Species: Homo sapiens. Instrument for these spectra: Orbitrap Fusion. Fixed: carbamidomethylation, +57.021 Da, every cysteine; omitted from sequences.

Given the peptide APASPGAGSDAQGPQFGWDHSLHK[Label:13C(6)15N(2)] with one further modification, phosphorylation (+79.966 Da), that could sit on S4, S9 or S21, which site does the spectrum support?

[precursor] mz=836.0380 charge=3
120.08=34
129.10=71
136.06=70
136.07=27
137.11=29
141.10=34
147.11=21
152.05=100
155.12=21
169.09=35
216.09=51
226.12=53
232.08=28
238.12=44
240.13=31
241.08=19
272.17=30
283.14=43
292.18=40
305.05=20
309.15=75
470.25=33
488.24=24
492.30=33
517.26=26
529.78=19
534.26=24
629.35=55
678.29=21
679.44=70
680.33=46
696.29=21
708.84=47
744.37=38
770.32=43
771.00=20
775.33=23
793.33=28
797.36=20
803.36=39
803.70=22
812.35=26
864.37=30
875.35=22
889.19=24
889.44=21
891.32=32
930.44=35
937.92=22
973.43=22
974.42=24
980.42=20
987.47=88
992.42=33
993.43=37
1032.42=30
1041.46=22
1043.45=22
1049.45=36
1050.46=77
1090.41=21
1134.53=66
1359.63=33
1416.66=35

The modification lies on S4, hence APAS[Phospho]PGAGSDAQGPQFGWDHSLHK[Label:13C(6)15N(2)]. Fits S4, not S9: y17(2+) at 937.92, y18(2+) at 973.43 and y20(2+) at 1050.46. y5 at 629.35, y8 at 987.47 and y9 at 1134.53 will fit S4 but will not fit S21.

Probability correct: 0.99
Identified fragments: Imm-F = 120.08, y1-H2O = 137.11, a2 = 141.10, y1 = 155.12, b2 = 169.09, internal PQ = 226.12, b3 = 240.13, internal QGP = 283.14, y2 = 292.18, b4-H3PO4 = 309.15, y4 = 492.30, b7-H3PO4 = 534.26, y5 = 629.35, b9-H3PO4 = 678.29, y11(2+) = 680.33, y12(2+) = 708.84, y6 = 744.37, b10-H3PO4 = 793.33, precursor-H3PO4(3+) = 803.36, precursor-H3PO4(3+) 13C = 803.70, y23(3+) = 812.35, b11-H3PO4 = 864.37, b10 = 891.32, y7 = 930.44, y17(2+) = 937.92, y18(2+) = 973.43, y8 = 987.47, b12-H3PO4 = 992.42, y19-NH3(2+) = 993.43, y20-H2O(2+) = 1041.46, b13-H3PO4 = 1049.45, y20(2+) = 1050.46, b12 = 1090.41, y9 = 1134.53, y11 = 1359.63, y12 = 1416.66